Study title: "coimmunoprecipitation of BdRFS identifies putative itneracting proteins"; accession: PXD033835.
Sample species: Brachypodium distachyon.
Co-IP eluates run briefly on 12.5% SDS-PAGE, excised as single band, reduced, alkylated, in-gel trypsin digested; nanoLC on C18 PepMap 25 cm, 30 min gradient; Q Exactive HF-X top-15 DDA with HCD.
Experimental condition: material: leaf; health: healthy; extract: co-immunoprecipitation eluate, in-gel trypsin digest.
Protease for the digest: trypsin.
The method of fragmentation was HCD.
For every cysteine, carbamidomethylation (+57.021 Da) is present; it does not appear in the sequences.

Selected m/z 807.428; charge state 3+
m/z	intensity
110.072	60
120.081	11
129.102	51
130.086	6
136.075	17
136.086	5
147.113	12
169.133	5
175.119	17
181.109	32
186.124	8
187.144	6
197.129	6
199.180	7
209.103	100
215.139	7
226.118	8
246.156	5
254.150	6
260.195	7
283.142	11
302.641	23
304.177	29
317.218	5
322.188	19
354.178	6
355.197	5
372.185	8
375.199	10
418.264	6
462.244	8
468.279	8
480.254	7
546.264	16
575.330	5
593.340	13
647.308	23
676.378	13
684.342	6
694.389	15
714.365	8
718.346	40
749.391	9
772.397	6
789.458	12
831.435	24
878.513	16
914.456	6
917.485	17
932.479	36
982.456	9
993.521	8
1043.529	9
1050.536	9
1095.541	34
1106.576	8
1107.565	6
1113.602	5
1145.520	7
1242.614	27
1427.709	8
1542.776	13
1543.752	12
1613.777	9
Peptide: HALGTITIAN(+0.98)GKFYTLATGANER
Reliability: 99%
Formula: C107H170N30O34; Calculated monoisotopic mass: 2419.2496 Da; Bonds covered: 16 of 22; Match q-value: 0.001; Protein: PsbP C-terminal domain-containing protein (LOC100840391, A0A0Q3SFS4); Organism: Brachypodium distachyon; Residues the ladder does not order: H1-A2, G4-T5, G11-K12, G19-E22
What each peak is: [(110.072, "imm(H)"), (120.081, "imm(F)"), (136.075, "imm(Y)"), (175.119, "y(1)"), (181.109, "a(2)"), (186.124, "int GK"), (187.144, "int TI-28"), (197.129, "int TI-18"), (209.103, "b(2)"), (215.139, "int TI"), (304.177, "b(3)-18"), (322.188, "b(3)"), (372.185, "int AN(+0.98)GK"), (462.244, "b(5)-18"), (480.254, "b(5)"), (546.264, "y(5)"), (575.330, "b(6)-18"), (593.340, "b(6)"), (647.308, "y(6)"), (676.378, "b(7)-18"), (694.389, "b(7)"), (714.365, "y(13)^2"), (718.346, "y(7)"), (789.458, "b(8)-18"), (831.435, "y(8)"), (878.513, "b(9)"), (914.456, "y(17)^2"), (932.479, "y(9)"), (993.521, "b(10)"), (1050.536, "b(21)-17^2"), (1095.541, "y(10)"), (1106.576, "y(21)^2"), (1242.614, "y(11)"), (1427.709, "y(13)"), (1542.776, "y(14)"), (1613.777, "y(15)")]